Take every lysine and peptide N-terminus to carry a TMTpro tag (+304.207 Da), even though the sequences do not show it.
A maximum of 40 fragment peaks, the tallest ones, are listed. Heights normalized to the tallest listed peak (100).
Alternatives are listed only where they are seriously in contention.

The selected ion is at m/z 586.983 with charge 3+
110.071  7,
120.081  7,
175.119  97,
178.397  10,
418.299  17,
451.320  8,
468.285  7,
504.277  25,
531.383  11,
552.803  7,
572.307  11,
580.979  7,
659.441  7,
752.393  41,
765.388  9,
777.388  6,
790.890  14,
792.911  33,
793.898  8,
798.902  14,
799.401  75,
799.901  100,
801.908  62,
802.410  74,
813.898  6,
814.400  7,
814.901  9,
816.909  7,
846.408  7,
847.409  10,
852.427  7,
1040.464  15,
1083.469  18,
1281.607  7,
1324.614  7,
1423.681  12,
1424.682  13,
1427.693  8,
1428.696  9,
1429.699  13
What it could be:
- ILQPNDIFTTDR and a sodium ion in place of a proton (+21.982 Da), position not fixed by the fragments, uncertain
Ion assignments:
175.119  y1
752.393  y6
1083.469  y9-NH3
418.299  b1
531.383  b2
1324.614  y11-NH3
659.441  b3
580.979  precursor-H2O 3+
120.081  immonium F

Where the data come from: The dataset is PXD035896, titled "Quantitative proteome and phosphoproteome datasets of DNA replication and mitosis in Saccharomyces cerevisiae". The material is from Saccharomyces cerevisiae. The study profiles proteome and phosphoproteome changes during S-phase progression and mitotic arrest in budding yeast. Triplicate cultures were synchronized in G1 with alpha factor and released into fresh medium (harvested at 30 and 40 min, early and late S-phase) or into nocodazole (harvested at 90 min, mitotic arrest). Samples were multiplexed with TMT isobaric tags. The sample: strain: W303; material: cells; genotype: wild type; medium: YEPD (yeast extract, peptone, glucose); method: TMT isobaric labelling. Protein cleavage by trypsin. Fragmentation | HCD.